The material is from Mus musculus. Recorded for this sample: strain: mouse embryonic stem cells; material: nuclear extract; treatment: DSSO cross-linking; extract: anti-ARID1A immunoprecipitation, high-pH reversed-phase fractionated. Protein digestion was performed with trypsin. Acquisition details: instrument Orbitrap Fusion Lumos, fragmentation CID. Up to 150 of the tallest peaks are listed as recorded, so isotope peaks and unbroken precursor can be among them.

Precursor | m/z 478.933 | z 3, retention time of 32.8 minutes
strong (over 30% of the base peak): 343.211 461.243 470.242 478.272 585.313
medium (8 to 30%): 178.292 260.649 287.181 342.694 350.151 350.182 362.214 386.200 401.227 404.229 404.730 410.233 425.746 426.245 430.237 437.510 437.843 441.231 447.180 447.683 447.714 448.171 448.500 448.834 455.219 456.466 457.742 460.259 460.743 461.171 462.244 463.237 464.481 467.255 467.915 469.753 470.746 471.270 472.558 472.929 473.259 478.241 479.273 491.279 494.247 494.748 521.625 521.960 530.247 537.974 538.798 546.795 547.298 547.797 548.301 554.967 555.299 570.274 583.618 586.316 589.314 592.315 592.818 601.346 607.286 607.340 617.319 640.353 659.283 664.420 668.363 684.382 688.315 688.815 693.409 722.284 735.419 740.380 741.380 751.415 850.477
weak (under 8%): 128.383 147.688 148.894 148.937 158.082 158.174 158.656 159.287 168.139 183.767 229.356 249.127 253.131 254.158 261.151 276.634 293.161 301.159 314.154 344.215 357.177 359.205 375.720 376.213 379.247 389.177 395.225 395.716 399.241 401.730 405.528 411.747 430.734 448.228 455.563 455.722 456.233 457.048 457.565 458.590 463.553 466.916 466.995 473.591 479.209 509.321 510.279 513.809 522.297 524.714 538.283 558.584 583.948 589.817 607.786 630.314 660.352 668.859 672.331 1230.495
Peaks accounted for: 343.21 = y3, 471.27 = y4, 585.31 = y5, 293.16 = y5(2+), 684.38 = y6, 342.69 = y6(2+), 399.24 = y7(2+), 668.36 = y12(2+), 751.42 = b7, 376.21 = b7(2+), 850.48 = b8, 425.75 = b8(2+), 546.80 = b10(2+), 510.28 = y9-H2O(2+), 538.28 = b10-NH3(2+), 472.93 = prec-H2O(3+), 344.22 = y3 iso1, 426.25 = b8(2+) iso1, 473.26 = prec-H2O(3+) iso1, 473.59 = prec-H2O(3+) iso2, 547.30 = b10(2+) iso1, 547.80 = b10(2+) iso2, 548.30 = b10(2+) iso3, 586.32 = y5 iso1, 668.86 = y12(2+) iso1
Likeliest peptide: VGIQH[+15.9949]SLVNQPAR
Assignment confidence: less likely